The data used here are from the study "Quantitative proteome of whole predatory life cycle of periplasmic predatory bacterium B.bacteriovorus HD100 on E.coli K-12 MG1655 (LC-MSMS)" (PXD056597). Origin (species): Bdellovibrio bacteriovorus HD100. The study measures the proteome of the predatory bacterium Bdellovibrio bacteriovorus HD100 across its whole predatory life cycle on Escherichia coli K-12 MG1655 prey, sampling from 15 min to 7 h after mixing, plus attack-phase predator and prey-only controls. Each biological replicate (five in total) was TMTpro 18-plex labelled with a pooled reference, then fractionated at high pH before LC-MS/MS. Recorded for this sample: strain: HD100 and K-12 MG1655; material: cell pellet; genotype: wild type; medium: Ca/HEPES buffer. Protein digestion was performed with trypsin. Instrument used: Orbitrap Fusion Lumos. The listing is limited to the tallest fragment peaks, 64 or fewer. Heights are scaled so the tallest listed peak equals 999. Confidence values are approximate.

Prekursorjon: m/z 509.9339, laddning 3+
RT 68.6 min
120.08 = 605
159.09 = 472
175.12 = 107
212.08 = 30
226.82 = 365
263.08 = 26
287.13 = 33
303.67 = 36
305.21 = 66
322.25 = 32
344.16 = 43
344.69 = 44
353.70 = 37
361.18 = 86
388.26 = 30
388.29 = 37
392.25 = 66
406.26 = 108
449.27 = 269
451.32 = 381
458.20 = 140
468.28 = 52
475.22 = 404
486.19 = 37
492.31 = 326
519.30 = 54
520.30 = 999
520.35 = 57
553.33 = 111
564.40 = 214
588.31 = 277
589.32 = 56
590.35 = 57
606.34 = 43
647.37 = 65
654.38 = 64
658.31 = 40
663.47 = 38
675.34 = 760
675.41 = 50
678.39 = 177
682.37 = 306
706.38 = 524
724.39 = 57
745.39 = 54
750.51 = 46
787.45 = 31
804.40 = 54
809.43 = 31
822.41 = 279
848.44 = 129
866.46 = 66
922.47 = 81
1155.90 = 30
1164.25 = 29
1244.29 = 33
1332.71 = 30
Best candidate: [+304.2071]-SGAWFSINGER - 0.99
PTMs: a TMTpro tag on the N-terminus
Monoisotopic mass: 1526.7802 Da
Error: -0.2 ppm
Bond coverage: 9 of 10
Protein: Protein RecA (recA, P62212)
Taxon: Bdellovibrio bacteriovorus
Precursor neutral mass: 1526.780 Da
Residues the ladder does not order: G9-E10
Peak labels: 120.08 (Imm-F), 159.09 (Imm-W), 175.12 (y1), 287.13 (y2-NH3), 305.21 (whole tag), 344.16 (y3-NH3), 361.18 (y3), 392.25 (b1), 449.27 (b2), 458.20 (y4-NH3), 475.22 (y4), 492.31 (a3), 520.30 (b3), 588.31 (y5), 658.31 (y6-NH3), 675.34 (y6), 678.39 (a4), 706.38 (b4), 804.40 (y7-H2O), 822.41 (y7), 922.47 (b6-H2O)